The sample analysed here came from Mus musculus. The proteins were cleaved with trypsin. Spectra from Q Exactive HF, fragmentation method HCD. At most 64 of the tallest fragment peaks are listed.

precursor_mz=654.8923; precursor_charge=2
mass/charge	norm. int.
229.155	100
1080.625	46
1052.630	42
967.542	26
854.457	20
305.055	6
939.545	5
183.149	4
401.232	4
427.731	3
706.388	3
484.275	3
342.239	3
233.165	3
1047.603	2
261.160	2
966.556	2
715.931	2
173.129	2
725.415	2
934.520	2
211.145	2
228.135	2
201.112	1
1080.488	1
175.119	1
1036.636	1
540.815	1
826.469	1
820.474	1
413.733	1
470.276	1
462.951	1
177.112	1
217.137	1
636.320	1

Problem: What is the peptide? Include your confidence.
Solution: MLRPLNELLPL - secure

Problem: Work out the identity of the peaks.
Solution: 229.155 y2, 342.239 y3, 401.232 b3, 725.415 b6, 854.457 b7, 427.731 b7 2+, 967.542 b8, 484.275 b8 2+, 1080.625 b9, 540.815 b9 2+, 211.145 y2-H2O, 217.137 a2, 939.545 a8, 1052.630 a9, 228.135 LN internal

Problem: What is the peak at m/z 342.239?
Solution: The peak at m/z 342.239 is y3: the last 3 residues (LPL), charge 1+.